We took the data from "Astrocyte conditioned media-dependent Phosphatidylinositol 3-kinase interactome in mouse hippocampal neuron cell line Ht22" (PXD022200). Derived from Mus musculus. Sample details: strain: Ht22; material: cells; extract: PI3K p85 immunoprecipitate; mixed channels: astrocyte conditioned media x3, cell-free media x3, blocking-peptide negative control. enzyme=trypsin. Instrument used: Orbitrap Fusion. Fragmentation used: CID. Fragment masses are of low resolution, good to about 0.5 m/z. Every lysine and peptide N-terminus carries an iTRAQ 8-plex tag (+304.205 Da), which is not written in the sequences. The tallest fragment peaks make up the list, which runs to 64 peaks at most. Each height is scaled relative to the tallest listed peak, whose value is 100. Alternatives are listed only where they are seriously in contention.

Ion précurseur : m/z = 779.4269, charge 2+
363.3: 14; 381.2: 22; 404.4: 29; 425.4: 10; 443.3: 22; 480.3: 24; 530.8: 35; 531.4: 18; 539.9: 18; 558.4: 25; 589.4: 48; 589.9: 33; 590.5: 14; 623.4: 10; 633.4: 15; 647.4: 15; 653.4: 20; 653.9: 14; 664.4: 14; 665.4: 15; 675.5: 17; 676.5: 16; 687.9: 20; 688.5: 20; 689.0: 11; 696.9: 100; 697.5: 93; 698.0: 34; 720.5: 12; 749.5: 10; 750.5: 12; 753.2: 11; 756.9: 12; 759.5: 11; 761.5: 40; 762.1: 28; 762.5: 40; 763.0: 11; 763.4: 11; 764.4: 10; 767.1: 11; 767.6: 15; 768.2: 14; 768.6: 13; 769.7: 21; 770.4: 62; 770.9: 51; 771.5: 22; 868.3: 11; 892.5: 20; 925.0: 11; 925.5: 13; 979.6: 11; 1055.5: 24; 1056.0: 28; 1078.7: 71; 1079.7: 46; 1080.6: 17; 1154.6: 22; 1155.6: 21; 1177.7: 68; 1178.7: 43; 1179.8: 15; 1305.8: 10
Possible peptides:
- VTQGTTSVVQSF	almost certain
Mods: only the fixed ones; Formula: C61[13C]7H112N17[15N]O23; Theoretical neutral mass: 1556.8353 Da; Backbone bonds with an ion: 7 of 11; Measured neutral mass: 1556.839 Da; Residues whose order the peaks leave open: T2-Q3, G4-T6, S11-F12
Annotation:
363.3: 14 y3-H2O; 381.2: 22 y3; 404.4: 29 b1; 425.4: 10 n/a; 443.3: 22 n/a; 480.3: 24 y4; 530.8: 35 n/a; 531.4: 18 n/a; 539.9: 18 n/a; 558.4: 25 n/a; 589.4: 48 n/a; 589.9: 33 n/a; 590.5: 14 n/a; 623.4: 10 n/a; 633.4: 15 b3; 647.4: 15 n/a; 653.4: 20 n/a; 653.9: 14 n/a; 664.4: 14 n/a; 665.4: 15 n/a; 675.5: 17 n/a; 676.5: 16 n/a; 687.9: 20 n/a; 688.5: 20 n/a; 689.0: 11 n/a; 696.9: 100 n/a; 697.5: 93 n/a; 698.0: 34 n/a; 720.5: 12 n/a; 749.5: 10 n/a; 750.5: 12 n/a; 753.2: 11 n/a; 756.9: 12 n/a; 759.5: 11 n/a; 761.5: 40 n/a; 762.1: 28 n/a; 762.5: 40 n/a; 763.0: 11 n/a; 763.4: 11 n/a; 764.4: 10 n/a; 767.1: 11 n/a; 767.6: 15 n/a; 768.2: 14 n/a; 768.6: 13 n/a; 769.7: 21 n/a; 770.4: 62 precursor-H2O²⁺; 770.9: 51 n/a; 771.5: 22 n/a; 868.3: 11 n/a; 892.5: 20 b6; 925.0: 11 n/a; 925.5: 13 y9; 979.6: 11 b7; 1055.5: 24 n/a; 1056.0: 28 n/a; 1078.7: 71 b8; 1079.7: 46 b8 iso1; 1080.6: 17 n/a; 1154.6: 22 y11; 1155.6: 21 n/a; 1177.7: 68 b9; 1178.7: 43 b9 iso1; 1179.8: 15 n/a; 1305.8: 10 b10